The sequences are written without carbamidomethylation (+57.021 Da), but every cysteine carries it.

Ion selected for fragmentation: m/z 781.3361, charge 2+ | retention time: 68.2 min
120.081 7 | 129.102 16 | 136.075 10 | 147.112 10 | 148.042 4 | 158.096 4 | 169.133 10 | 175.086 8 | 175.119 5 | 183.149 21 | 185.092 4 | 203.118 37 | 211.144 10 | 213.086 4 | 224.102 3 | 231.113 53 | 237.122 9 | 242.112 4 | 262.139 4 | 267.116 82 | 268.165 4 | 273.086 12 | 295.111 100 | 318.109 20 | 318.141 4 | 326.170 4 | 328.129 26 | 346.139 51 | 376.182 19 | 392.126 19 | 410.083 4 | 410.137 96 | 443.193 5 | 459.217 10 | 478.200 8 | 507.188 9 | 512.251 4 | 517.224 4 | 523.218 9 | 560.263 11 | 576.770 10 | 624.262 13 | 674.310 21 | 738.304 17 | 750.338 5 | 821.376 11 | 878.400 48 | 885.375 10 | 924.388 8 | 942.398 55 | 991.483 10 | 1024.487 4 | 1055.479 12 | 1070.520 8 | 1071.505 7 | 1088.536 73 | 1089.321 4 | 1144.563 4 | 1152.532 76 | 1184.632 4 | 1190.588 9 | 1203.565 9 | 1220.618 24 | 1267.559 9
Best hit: M(ox)FDPLGFNTM(ox)GGDK
Match probability: 99%
Modified residues: oxidation on M1 and oxidation on M10; Chemical formula: C67H100N16O23S2; Theoretical neutral mass: 1560.6589 Da; Mass error: -0.8 ppm; Share of listed intensity explained: 79%; Bonds covered: 11 of 13; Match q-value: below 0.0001; Protein's organism: Phaeocystis antarctica; Residues the ladder does not order: M1-F2
Fragment annotation:
mz,ion
120.081,Imm-F
129.102,y1-H2O
147.112,y1
183.149,PL-CO internal
185.092,DP-CO internal
211.144,PL internal
213.086,DP internal
231.113,b2-CH4SO
262.139,y2
267.116,a2
268.165,PLG internal
295.111,b2
326.170,DPL internal
346.139,b3-CH4SO
376.182,y4
392.126,b3-H2O
410.137,b3
443.193,y8++
459.217,y5-CH4SO
507.188,b4
523.218,y5
560.263,y6-CH4SO
576.770,y11++
624.262,y6
674.310,y7-CH4SO
738.304,y7
821.376,y8-CH4SO
878.400,y9-CH4SO
885.375,y8
924.388,y9-H2O
942.398,y9
991.483,y10-CH4SO
1055.479,y10
1088.536,y11-CH4SO
1152.532,y11
1203.565,y12-CH4SO
1267.559,y12

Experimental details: Species: Phaeocystis antarctica. Proteins were cut into peptides with trypsin. Spectra were acquired on Q Exactive.